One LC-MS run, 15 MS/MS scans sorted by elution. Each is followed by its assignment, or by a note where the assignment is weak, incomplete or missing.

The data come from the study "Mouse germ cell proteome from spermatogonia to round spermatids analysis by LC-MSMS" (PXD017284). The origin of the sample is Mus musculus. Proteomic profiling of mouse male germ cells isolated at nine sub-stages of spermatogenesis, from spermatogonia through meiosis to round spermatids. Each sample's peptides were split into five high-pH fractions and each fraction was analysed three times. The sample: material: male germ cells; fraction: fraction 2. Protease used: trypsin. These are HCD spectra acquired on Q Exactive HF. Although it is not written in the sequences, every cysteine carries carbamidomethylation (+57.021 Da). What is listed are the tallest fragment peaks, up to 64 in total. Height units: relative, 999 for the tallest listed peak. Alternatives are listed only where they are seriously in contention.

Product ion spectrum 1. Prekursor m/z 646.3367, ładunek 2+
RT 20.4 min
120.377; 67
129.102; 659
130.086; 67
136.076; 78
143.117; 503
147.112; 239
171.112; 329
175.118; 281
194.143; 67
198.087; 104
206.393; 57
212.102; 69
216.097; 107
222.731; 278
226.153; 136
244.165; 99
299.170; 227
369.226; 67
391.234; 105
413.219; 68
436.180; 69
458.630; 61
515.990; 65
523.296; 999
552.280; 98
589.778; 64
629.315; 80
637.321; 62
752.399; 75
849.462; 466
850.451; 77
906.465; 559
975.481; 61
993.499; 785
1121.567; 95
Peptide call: AVQSGPTQPGPPR [near certain]
Mass error: -7.1 ppm
Bonds covered: 8 of 12
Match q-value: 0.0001
Observed mass: 1290.659 Da
Explained peaks:
ion	m/z
y5	523.296
y10	993.499
y9	906.465
a2	143.117
y8	849.462
b2	171.112
y1	175.118
b3	299.170
int(QS)	216.097
int(QS-H2O)	198.087
y11-H2O²⁺	552.280
y11	1121.567
y7	752.399
y3	369.226
y10-H2O	975.481

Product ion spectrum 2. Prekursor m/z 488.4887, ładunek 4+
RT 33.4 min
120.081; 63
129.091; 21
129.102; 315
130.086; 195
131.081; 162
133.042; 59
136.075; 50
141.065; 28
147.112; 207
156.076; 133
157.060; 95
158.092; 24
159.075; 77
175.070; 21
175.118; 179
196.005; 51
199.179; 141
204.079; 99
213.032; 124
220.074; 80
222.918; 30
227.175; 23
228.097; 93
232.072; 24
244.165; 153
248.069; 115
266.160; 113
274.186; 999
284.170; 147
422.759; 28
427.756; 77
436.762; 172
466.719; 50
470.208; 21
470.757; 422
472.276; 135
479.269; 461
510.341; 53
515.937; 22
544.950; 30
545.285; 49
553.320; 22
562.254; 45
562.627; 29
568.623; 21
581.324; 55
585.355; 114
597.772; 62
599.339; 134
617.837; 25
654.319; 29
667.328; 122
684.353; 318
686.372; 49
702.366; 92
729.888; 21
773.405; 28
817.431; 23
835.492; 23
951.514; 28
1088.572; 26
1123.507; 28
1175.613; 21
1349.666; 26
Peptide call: SCASSSHENRPLDLLHK [near certain]
Mass error: -6.2 ppm
Bonds covered: 11 of 16
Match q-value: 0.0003
Observed mass: 1949.926 Da
Explained peaks:
ion	m/z
y1-H2O	129.102
y1	147.112
y1-NH3	130.086
y2	284.170
b2	248.069
y2-H2O	266.160
a2	220.074
Imm-C(cam)	133.042
y4	510.341
y14³⁺ 13C	545.285
y11²⁺	686.372
y14³⁺	544.950
y13²⁺	773.405
y10²⁺	617.837
y7	835.492
y13³⁺	515.937
y9²⁺	553.320
y15³⁺	568.623
y12²⁺	729.888

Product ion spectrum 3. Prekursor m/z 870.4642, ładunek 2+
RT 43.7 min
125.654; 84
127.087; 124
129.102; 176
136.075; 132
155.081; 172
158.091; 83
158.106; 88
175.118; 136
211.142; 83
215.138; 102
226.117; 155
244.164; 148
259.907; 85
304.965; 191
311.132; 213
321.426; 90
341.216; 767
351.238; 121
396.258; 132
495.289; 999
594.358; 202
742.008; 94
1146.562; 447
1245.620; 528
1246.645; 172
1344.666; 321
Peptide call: KGPLPAGPTPDDVPGPPK [very likely]
Mass error: -6.6 ppm
Bonds covered: 5 of 17
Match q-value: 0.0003
Observed mass: 1738.914 Da
Explained peaks:
ion	m/z
y5	495.289
y3	341.216
b12	1146.562
y14	1344.666
y6	594.358
y1-H2O	129.102
int(GP)	155.081
int(PAG)	226.117
y2	244.164
b4	396.258
int(GP-CO)	127.087
int(PL)	211.142

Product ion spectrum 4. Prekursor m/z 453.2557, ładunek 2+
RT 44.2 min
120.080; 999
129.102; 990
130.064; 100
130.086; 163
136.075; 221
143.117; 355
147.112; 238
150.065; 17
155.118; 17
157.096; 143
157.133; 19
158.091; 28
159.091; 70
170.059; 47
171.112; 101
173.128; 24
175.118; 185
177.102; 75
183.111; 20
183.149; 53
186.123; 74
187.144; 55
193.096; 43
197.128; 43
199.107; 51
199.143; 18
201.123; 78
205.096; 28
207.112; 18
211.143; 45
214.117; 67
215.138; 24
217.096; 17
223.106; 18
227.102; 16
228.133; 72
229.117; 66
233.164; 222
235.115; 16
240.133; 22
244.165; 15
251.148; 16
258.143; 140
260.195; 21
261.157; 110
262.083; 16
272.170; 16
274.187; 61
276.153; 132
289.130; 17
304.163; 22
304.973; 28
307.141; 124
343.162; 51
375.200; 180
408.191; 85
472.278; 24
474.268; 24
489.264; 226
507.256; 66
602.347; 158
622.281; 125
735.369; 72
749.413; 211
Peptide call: GVFINVEK [near certain]
Mass error: -5.5 ppm
Bonds covered: 5 of 7
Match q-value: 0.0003
Observed mass: 904.497 Da
Explained peaks:
ion	m/z
Imm-F	120.080
a2	129.102
y1	147.112
y4	489.264
int(FI-CO)	233.164
y6	749.413
int(FIN)	375.200
y1-NH3	130.086
y5	602.347
b2	157.096
y2-H2O	258.143
y2	276.153
int(FI)	261.157
int(VE-CO)	201.123
int(NV-CO)	186.123
int(IN)	228.133
int(NV)	214.117
int(VE)	229.117
int(NVE)	343.162
int(VFIN)	474.268
b3	304.163
Probably mixed in: GLLDVTCK (2+, m/z 453.24): b2 171.112, y2 307.141, y3 408.191, y4 507.256, y5 622.281, y6 735.369

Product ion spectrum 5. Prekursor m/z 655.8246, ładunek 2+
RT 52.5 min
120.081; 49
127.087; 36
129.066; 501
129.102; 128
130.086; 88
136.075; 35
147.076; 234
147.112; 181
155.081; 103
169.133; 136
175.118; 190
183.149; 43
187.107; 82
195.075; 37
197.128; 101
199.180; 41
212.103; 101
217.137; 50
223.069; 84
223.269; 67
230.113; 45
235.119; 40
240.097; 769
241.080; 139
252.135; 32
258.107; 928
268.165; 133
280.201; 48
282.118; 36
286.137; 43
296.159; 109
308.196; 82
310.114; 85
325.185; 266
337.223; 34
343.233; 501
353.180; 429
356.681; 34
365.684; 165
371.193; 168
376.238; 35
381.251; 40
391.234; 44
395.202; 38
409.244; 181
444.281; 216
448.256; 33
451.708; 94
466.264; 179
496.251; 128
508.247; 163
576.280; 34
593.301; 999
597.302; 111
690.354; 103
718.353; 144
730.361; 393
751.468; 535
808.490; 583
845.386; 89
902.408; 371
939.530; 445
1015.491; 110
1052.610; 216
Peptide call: [-17.0265]-QAILGDHPSSFR [near certain]
Mass error: -5.2 ppm
Bonds covered: 7 of 11
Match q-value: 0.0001
Observed mass: 1309.635 Da
Explained peaks:
ion	m/z
y5	593.301
y6	730.361
y8	902.408
y1	175.118
b4	409.244
b5	466.264
y6²⁺	365.684
y9²⁺	508.247
b7	718.353
a3	268.165
y4	496.251
y9	1015.491
b3	296.159
a7	690.354
a2	155.081
y8²⁺	451.708
y7	845.386
int(GDH)	310.114
Imm-F	120.081
b4-H2O	391.234
int(LGD)	286.137
a4	381.251
y5-NH3	576.280
y6-H2O²⁺	356.681
b5-H2O	448.256
Probably mixed in: EQIMGPPITPVK (2+, m/z 655.36): y1 147.112, b2 258.107, y3 343.233, b3 371.193, y4 444.281, y7 751.468, y8 808.490, y9 939.530, y10 1052.610

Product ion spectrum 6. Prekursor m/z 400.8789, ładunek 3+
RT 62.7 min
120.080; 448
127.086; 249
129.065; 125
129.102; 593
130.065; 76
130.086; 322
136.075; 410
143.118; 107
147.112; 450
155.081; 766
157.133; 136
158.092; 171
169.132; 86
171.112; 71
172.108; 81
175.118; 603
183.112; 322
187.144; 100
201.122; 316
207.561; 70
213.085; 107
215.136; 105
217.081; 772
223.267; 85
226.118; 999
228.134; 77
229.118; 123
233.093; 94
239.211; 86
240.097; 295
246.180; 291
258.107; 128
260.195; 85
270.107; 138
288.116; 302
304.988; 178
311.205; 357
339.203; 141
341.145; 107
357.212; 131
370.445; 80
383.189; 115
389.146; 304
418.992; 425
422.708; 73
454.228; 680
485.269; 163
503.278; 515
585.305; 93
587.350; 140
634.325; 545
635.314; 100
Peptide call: LDPGAIMEQVK [near certain]
Mass error: -5.9 ppm
Bonds covered: 7 of 10
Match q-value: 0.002
Observed mass: 1199.615 Da
Explained peaks:
ion	m/z
int(PGA)	226.118
b5	454.228
y1-H2O	129.102
y5	634.325
y4	503.278
y1	147.112
y1-NH3	130.086
a2	201.122
int(MEQ)	389.146
y2	246.180
y4-H2O	485.269
int(PGAI)	339.203
int(DPG)	270.107
y3-NH3	357.212
b2	229.118
b4	383.189
int(DPGA)	341.145

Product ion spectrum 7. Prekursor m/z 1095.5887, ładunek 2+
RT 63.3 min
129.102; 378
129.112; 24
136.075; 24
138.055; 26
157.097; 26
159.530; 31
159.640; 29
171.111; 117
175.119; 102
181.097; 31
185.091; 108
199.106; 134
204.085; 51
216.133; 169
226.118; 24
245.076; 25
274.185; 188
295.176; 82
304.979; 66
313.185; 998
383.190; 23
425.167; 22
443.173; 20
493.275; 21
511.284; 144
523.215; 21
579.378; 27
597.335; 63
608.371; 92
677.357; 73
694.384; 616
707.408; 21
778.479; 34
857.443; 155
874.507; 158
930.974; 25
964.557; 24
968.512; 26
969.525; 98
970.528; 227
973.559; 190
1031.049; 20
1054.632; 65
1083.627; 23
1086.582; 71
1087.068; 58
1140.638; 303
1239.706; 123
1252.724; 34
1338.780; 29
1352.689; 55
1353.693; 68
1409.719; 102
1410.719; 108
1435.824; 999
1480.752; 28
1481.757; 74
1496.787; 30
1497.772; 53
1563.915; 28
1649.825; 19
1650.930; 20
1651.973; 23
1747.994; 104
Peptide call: EDPTPSKPVVGIIYPPPEVR [near certain]
Mass error: -4.7 ppm
Bonds covered: 15 of 19
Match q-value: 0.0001
Observed mass: 2189.163 Da
Explained peaks:
ion	m/z
y13	1435.824
int(PSK)	313.185
y6	694.384
int(VG-CO)	129.102
y10	1140.638
y8	970.528
y18²⁺	973.559
y2	274.185
int(SK)	216.133
y16²⁺	874.507
y7	857.443
int(PTPSK)	511.284
int(PT)	199.106
y11	1239.706
int(GI)	171.111
int(PS)	185.091
y16	1747.994
y1	175.119
int(PSKPVV)	608.371
int(PSK-H2O)	295.176
y6-NH3	677.357
p-H2O²⁺	1086.582
y5	597.335
p-NH3²⁺	1087.068
int(PT-H2O)	181.097
b14	1496.787
y12	1338.780
y14	1563.915
int(VG)	157.097
b2	245.076
Imm-R	129.112
Imm-Y	136.075
y18-H2O²⁺	964.557
int(PTPS)	383.190
y9	1083.627
b4-H2O	425.167
b4	443.173
y15	1650.930

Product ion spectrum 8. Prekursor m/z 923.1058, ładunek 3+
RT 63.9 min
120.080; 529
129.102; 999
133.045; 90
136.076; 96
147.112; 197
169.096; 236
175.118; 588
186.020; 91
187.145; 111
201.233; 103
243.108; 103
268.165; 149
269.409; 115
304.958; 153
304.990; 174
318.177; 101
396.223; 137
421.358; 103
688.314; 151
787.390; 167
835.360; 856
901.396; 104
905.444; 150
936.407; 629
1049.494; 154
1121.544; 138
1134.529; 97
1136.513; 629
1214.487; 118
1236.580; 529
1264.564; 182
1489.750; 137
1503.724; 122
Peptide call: KQGSASEVSTNFPAVQSLTPSSMEER [very likely]
Mass error: -6.3 ppm
Bonds covered: 9 of 25
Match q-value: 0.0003
Observed mass: 2766.296 Da
Explained peaks:
ion	m/z
y7	835.360
y8	936.407
y10	1136.513
y1	175.118
b2-H2O²⁺	120.080
b12	1236.580
int(PA)	169.096
y11	1264.564
b8	787.390
y9	1049.494
b7	688.314
int(PAV)	268.165
int(PAVQ)	396.223
b15	1503.724

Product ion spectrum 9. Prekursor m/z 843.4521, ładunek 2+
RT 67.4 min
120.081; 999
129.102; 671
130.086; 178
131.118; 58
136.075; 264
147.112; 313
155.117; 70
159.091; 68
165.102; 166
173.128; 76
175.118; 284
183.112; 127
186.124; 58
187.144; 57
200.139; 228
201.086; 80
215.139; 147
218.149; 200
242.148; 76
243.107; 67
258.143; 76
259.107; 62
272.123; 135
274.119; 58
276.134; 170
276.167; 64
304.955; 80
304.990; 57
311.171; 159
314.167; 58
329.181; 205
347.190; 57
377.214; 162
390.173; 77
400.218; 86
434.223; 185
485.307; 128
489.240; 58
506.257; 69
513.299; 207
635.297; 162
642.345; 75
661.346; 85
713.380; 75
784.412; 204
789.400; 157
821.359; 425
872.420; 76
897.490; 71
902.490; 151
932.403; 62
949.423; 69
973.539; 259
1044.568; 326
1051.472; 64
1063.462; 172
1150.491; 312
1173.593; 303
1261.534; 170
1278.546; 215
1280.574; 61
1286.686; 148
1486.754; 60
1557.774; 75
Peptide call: KAEALEAAIQNLSEAK [near certain]
Mass error: -5.9 ppm
Bonds covered: 13 of 15
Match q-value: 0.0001
Observed mass: 1684.890 Da
Explained peaks:
ion	m/z
y1-H2O	129.102
y10	1044.568
y1	147.112
y11	1173.593
y9	973.539
b2	200.139
b5	513.299
b3	329.181
b8	784.412
y2	218.149
y4	434.223
y1-NH3	130.086
b3-H2O	311.171
y7	789.400
y8	902.490
y12	1286.686
int(AEA)	272.123
a5	485.307
b2-NH3	183.112
b4	400.218
y6	661.346
b6	642.345
b7	713.380
b9	897.490
y14	1486.754
int(EAL)	314.167
y3	347.190

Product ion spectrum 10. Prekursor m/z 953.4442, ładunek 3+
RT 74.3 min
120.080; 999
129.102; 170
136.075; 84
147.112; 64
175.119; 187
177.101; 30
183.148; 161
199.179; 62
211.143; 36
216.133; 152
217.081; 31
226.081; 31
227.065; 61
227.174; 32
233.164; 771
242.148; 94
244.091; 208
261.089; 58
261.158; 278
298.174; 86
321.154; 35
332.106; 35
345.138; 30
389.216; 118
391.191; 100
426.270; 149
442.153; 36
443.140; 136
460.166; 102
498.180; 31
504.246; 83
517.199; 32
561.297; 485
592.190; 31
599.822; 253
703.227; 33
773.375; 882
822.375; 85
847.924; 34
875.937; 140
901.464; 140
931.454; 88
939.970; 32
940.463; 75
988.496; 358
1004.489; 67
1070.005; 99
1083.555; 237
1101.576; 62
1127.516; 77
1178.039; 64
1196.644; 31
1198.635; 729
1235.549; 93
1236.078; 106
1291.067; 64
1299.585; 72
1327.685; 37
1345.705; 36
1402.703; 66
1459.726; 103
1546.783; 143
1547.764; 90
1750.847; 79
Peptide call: FLQDTDMEQGFSGGFPISKPDGISER [near certain]
Mass error: -4.2 ppm
Bonds covered: 21 of 25
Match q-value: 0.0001
Observed mass: 2857.311 Da
Explained peaks:
ion	m/z
Imm-F	120.080
y7	773.375
a2	233.164
y11	1198.635
y5	561.297
y9	988.496
b2	261.158
y11²⁺	599.822
int(QD)	244.091
y1	175.119
int(PI-CO)	183.148
int(SK)	216.133
int(PISK)	426.270
y15	1546.783
y8	901.464
y17²⁺	875.937
b3	389.216
y14	1459.726
int(QDTD)	460.166
y3	391.191
y20²⁺	1070.005
int(LQ)	242.148
y23²⁺	1235.549
y18-NH3²⁺	931.454
int(PIS)	298.174
b4	504.246
y17	1750.847
y21²⁺	1127.516
y24²⁺	1299.585
y19²⁺	1004.489
y13	1402.703
b22²⁺	1178.039
y24-NH3²⁺	1291.067
y10	1101.576
int(ME)	261.089
y12-H2O	1327.685
int(PI)	211.143
y12	1345.705
int(DTD)	332.106
y18²⁺	939.970
int(DT)	217.081
int(QDT)	345.138

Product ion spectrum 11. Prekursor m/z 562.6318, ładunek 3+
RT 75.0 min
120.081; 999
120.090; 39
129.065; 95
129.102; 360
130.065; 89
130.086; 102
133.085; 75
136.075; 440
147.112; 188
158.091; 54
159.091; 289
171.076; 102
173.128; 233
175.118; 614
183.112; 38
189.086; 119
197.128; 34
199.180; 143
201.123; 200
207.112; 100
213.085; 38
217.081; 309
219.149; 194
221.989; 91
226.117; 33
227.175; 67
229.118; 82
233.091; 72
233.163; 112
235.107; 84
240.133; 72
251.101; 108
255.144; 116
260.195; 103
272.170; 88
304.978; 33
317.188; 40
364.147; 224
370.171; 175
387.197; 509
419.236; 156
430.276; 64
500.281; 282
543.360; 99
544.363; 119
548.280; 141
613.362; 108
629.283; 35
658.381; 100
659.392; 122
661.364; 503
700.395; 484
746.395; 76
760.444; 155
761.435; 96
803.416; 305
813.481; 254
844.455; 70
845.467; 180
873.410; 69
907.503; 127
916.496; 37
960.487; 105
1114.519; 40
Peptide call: EKENQMLLSLLPDR [near certain]
Mass error: -4.9 ppm
Bonds covered: 7 of 13
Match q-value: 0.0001
Observed mass: 1684.874 Da
Explained peaks:
ion	m/z
y1	175.118
y3	387.197
y6	700.395
y4	500.281
y7	813.481
y3-NH3	370.171
y5	613.362
b2-H2O	240.133
b7	873.410
y1-NH3	158.091
b5	629.283

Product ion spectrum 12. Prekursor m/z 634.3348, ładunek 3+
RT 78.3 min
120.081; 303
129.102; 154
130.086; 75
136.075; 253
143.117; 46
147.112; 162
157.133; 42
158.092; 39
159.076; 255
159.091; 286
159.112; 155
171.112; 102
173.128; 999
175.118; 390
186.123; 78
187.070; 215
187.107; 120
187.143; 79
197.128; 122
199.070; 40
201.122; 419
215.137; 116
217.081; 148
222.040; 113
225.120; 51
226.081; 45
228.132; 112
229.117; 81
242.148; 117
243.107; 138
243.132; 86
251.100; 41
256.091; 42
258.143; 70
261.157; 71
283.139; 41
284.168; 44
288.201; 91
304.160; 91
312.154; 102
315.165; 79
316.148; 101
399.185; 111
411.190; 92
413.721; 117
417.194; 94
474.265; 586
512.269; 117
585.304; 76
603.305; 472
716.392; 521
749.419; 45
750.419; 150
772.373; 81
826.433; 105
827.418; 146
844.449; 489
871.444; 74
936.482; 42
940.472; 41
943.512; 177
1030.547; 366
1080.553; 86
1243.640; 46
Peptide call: SLDTLQNVSVQLEGLER [near certain]
Mass error: -4.0 ppm
Bonds covered: 13 of 16
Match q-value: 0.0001
Observed mass: 1899.983 Da
Explained peaks:
ion	m/z
a2	173.128
y4	474.265
y6	716.392
y7	844.449
y5	603.305
b2	201.122
y1	175.118
y9	1030.547
int(EG-CO)	159.076
int(EG)	187.070
y8	943.512
int(VS-CO)	159.112
int(DT)	217.081
y7-NH3	827.418
int(QN)	243.107
int(TL-H2O)	197.128
int(VS)	187.107
b5-H2O	512.269
y7-H2O²⁺	413.721
int(LQ)	242.148
int(TL)	215.137
int(VQ)	228.132
b4-H2O	399.185
y7-H2O	826.433
int(GL)	171.112
b3	316.148
b4	417.194
y2	304.160
int(LE)	243.132
int(LD)	229.117
b7	772.373
int(TL-CO)	187.143
int(SVQ)	315.165
b8	871.444
int(LE-H2O)	225.120
int(GL-CO)	143.117
y11	1243.640
b9-H2O	940.472
int(DT-H2O)	199.070
y1-NH3	158.092

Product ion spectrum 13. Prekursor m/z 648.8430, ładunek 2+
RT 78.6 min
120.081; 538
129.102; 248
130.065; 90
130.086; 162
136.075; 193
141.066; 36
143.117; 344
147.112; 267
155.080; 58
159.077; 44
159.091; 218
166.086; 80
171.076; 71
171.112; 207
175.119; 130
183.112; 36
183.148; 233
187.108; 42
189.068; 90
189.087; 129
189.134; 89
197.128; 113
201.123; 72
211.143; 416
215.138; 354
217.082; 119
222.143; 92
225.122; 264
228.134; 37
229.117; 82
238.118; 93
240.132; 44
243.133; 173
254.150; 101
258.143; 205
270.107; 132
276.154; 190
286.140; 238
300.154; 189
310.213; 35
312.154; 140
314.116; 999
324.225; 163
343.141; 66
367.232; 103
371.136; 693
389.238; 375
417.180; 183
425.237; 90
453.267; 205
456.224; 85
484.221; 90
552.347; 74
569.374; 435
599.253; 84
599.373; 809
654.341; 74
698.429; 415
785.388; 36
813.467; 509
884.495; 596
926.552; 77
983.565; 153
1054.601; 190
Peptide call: [-17.0265]-QAMGLDVPIIEK [near certain]
Mass error: -6.2 ppm
Bonds covered: 8 of 11
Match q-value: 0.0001
Observed mass: 1295.671 Da
Explained peaks:
ion	m/z
b3	314.116
y5	599.373
b4	371.136
y7	813.467
y3	389.238
y1	147.112
y1-H2O	129.102
int(GLD)	286.140
int(PIIE)	453.267
y2-H2O	258.143
y2	276.154
int(MGLD)	417.180
int(PII)	324.225
y1-NH3	130.086
y9	983.565
int(DVP)	312.154
b5	484.221
int(LDVP)	425.237
a5	456.224
b6	599.253
y8	926.552
a4	343.141
a2	155.080
int(VPI)	310.213

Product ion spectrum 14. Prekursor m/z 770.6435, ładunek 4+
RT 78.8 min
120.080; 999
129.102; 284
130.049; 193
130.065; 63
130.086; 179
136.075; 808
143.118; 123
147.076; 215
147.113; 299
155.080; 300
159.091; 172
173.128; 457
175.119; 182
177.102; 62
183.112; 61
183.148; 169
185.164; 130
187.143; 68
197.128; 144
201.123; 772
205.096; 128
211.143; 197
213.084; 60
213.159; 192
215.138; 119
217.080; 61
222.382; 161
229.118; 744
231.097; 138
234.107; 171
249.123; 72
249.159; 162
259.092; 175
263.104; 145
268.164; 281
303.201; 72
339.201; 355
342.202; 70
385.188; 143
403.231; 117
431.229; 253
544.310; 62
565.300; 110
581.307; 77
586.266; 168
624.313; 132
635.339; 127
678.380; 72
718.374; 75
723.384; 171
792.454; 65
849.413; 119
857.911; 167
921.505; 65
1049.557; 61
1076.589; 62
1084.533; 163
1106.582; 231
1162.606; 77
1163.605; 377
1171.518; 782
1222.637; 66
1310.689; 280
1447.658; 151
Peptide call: SLPLQPGMVITVEPGIYIPEDDRDAPEK [toss-up]
Observed mass: 3078.545 Da
Explained peaks:
ion	m/z
Imm-Y	136.075
y10	1171.518
b2	201.123
a2	173.128
int(PLQ)	339.201
y1	147.113
y1-H2O	129.102
int(PGI)	268.164
int(PGIY)	431.229
y1-NH3	130.086
y10²⁺	586.266
y15²⁺	857.911
y12	1447.658
int(PGMV)	385.188
int(PLQPGM)	624.313
y15-NH3²⁺	849.413
int(PGIYI)	544.310
b2-H2O	183.112
Probably mixed in: VEFGGGAELLFDGVK (2+, m/z 769.39): b2 229.118, y3 303.201, y5 565.300, y6 678.380, y12 1162.606

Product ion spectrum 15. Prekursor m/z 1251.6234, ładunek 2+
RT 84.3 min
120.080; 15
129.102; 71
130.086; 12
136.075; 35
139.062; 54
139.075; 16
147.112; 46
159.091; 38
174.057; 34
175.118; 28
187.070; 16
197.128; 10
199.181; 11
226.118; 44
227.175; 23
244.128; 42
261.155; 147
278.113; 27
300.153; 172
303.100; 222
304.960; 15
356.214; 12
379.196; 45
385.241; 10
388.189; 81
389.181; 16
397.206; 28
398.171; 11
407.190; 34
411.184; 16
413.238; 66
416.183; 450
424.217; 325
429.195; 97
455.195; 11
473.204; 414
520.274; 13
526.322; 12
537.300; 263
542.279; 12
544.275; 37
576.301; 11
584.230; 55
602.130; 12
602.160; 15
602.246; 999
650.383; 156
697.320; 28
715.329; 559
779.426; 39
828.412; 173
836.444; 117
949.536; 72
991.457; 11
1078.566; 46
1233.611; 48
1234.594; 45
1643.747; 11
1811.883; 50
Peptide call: DEYVMLMTWKRAAAGEIIYNK [very likely]
Mass error: -5.0 ppm
Bonds covered: 7 of 20
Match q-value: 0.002
Observed mass: 2501.232 Da
Explained peaks:
ion	m/z
y3	424.217
y4	537.300
int(GEI)	300.153
y5	650.383
y2	261.155
y7	836.444
y1-H2O	129.102
int(GEII)	413.238
y1	147.112
y2-NH3	244.128
y6	779.426
Imm-W	159.091
Imm-Y	136.075
y3-NH3	407.190
y4-NH3	520.274
int(EII)	356.214
y1-NH3	130.086